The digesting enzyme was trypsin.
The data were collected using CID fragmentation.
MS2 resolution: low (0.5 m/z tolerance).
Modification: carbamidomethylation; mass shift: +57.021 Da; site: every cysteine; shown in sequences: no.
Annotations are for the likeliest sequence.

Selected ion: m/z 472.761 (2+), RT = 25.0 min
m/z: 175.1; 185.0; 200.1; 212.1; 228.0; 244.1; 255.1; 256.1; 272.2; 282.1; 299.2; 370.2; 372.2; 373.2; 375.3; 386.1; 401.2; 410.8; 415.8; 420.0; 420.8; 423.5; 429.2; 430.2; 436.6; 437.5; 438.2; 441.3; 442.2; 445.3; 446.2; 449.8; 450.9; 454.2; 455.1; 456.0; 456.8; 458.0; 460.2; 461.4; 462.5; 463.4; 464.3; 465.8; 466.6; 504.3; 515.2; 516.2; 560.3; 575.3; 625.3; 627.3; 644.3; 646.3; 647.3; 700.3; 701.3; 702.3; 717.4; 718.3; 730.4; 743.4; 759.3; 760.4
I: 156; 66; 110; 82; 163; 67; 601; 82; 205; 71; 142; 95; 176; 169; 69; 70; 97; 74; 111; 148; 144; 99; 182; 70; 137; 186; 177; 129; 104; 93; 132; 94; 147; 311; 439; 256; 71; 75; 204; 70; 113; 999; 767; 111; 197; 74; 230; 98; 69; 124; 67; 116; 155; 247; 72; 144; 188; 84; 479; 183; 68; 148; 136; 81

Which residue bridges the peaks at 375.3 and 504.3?
Peak-to-peak difference 129.0; matches glutamate (E), residue mass 129.0.

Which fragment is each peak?
175.1 y1; 200.1 a2; 228.0 b2; 282.1 b3-17; 299.2 b3; 370.2 b4; 375.3 y3; 415.8 y8^2+; 441.3 b5; 463.4 prec-18^2+; 504.3 y4; 575.3 y5; 646.3 y6; 647.3 y6 iso1; 717.4 y7; 718.3 y7 iso1

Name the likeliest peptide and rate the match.
1. NLAAAETVR [0.99]